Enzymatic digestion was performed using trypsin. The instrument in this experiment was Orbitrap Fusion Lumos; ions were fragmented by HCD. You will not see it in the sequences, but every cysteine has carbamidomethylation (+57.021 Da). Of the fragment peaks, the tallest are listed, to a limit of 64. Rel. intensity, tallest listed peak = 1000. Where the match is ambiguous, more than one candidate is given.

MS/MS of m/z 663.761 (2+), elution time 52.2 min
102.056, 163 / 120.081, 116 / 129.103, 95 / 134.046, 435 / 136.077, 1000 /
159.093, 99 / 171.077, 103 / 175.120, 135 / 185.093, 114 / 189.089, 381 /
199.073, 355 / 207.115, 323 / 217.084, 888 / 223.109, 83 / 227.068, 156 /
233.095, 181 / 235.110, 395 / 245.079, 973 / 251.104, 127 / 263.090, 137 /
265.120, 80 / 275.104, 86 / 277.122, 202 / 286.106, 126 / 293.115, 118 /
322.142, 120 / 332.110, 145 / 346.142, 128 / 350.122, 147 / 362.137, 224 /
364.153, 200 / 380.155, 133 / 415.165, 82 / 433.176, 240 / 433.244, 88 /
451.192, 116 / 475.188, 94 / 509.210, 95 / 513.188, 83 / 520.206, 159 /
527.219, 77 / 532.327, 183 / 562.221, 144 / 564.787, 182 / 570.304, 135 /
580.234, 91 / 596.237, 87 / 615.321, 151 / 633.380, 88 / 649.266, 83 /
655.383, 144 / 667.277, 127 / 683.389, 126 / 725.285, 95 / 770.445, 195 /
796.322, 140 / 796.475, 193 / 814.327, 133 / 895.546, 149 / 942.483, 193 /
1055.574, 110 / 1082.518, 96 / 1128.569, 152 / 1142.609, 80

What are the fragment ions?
[(134.046, "y(1)"), (263.090, "y(2)"), (350.122, "y(3)"), (513.188, "y(4)"), (235.110, "b(2)"), (322.142, "b(3)"), (814.327, "b(7)"), (245.079, "y(2)-H2O"), (332.110, "y(3)-H2O"), (433.176, "b(4)-H2O"), (520.206, "b(5)-H2O"), (667.277, "b(6)-H2O"), (796.322, "b(7)-H2O"), (207.115, "a(2)"), (346.142, "internal ESF-H2O"), (364.153, "internal ESF"), (527.219, "internal SFEY"), (102.056, "imm. E"), (120.081, "imm. F"), (136.077, "imm. Y")]

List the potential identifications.
YASESFEYSED
Confidence: very high, 99%

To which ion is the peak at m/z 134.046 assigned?
The ion y(1) gives the peak at m/z 134.046; it corresponds to the last residue (D), charge 1+.

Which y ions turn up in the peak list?
y1, y2, y3 and y4.

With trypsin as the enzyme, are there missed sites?
It has none.

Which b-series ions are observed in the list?
b2, b3 and b7.